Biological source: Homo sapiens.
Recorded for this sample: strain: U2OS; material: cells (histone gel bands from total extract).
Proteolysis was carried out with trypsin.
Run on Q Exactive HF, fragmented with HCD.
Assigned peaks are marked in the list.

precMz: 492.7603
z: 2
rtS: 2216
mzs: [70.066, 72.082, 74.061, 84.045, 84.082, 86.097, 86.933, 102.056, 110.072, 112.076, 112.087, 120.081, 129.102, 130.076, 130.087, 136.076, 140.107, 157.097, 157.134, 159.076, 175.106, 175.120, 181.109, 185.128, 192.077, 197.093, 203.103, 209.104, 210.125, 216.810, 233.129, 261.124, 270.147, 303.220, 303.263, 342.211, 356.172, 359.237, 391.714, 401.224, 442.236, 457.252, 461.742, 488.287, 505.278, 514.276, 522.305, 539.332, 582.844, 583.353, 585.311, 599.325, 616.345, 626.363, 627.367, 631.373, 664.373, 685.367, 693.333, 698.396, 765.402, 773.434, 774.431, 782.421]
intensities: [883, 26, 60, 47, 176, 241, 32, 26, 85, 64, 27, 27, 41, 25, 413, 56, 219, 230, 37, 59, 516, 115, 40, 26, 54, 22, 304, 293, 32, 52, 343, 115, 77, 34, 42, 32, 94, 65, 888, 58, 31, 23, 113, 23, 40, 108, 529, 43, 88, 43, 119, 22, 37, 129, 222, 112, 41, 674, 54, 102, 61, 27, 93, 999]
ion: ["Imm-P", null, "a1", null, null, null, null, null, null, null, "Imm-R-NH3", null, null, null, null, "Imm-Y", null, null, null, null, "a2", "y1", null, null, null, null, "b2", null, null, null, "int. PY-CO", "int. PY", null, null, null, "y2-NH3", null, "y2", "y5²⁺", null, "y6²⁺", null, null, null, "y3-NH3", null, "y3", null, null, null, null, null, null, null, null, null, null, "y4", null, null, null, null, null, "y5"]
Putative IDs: {"TTPYYK[Propionyl]R": "high"}
Modifications: propionylation on K6 | Molecular formula: C46H69N11O13 | Monoisotopic mass: 983.5076 Da | Mass error: -1.6 ppm | Share of listed intensity explained: 58% | Cleavages seen: 6 of 6 | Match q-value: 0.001 | From protein: Pre-mRNA-splicing factor RBM22 (RBM22, Q9NW64) | Protein positions: 153-159 | Taxon: Homo sapiens | Order not fixed by the main ion series: none